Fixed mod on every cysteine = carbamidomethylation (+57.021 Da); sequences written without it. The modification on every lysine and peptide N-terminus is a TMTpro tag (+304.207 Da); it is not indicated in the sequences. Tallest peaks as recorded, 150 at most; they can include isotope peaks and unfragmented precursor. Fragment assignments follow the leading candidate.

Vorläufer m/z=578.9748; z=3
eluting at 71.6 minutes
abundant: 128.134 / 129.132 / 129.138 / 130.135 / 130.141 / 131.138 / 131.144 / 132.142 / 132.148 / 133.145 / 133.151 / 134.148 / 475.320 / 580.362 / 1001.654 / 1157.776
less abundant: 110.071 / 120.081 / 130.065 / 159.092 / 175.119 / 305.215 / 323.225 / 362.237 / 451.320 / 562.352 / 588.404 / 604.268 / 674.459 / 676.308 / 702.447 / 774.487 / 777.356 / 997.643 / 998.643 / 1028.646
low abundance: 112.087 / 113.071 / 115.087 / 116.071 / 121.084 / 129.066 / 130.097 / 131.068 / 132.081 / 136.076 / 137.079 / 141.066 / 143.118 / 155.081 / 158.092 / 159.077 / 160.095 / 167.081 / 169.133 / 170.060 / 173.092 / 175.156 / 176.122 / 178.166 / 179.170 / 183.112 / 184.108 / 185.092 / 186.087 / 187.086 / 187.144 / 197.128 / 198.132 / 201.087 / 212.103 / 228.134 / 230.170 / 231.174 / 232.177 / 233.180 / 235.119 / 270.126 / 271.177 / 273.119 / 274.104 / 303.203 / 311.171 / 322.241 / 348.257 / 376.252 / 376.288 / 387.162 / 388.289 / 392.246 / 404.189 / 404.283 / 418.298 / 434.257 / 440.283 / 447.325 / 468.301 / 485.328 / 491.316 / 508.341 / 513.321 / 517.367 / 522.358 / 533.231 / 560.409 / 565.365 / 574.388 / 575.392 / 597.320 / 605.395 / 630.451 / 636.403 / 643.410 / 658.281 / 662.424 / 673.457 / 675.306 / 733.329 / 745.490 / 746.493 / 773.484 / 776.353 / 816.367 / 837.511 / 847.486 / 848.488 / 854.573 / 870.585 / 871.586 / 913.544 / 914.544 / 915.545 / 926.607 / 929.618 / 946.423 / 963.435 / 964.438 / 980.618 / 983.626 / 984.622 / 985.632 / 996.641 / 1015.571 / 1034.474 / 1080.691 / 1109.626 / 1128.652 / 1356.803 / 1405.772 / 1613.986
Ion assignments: y1 +R = 175.119 | y3 +ND = 404.189 | y4 +E = 533.231 | y5 +A = 604.268 | y6 +A = 675.306 | y7 +T = 776.353 | b1 +G = 362.237 | b2 +L = 475.320 | b3 +I = 588.404 | b4 +N = 702.447 | b5 +A = 773.484 | y1-NH3 = 158.092 | y2-NH3 = 273.119 | y3-NH3 = 387.162 | y6-NH3 = 658.281 | a2 = 447.325 | a3 = 560.409 | a5 = 745.490 | R-NH3 immonium = 112.087 | W immonium = 159.092 | intact tag = 305.215 | tag reporter = 128.134 | tag reporter = 129.132 | tag reporter = 129.138 | tag reporter = 130.135 | tag reporter = 130.141 | tag reporter = 131.138 | tag reporter = 131.144 | tag reporter = 132.142 | tag reporter = 132.148 | tag reporter = 133.145 | tag reporter = 133.151 | tag reporter = 134.148 | W immonium iso1 = 160.095 | y1 iso1 = 176.122
Possible sequences:
- GLINAWTAAENDR: 99%
Mods: only the fixed ones | Calculated mass: 1733.9021 Da | Precursor error: +0.2 ppm | Matched intensity: 57% | Protein: EGF-like repeat and discoidin I-like domain-containing protein 3 (Edil3, A6I4M7) | Residues: 199-211 | Taxon: Rattus norvegicus | Neutral mass: 1733.903 Da | Residues the ladder does not order: N11-D12

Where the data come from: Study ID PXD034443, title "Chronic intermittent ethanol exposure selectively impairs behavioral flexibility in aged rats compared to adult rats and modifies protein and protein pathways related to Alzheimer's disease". The analysed material came from Rattus norvegicus. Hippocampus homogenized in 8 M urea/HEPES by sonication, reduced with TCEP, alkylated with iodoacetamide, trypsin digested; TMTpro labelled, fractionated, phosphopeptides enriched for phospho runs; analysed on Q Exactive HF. Sample details: material: hippocampus; time: aged (70 weeks old at start); tmt mix: ethanol gavage and water gavage rats; fraction: 6. Digestion was done with trypsin. For these measurements the instrument was Q Exactive HF.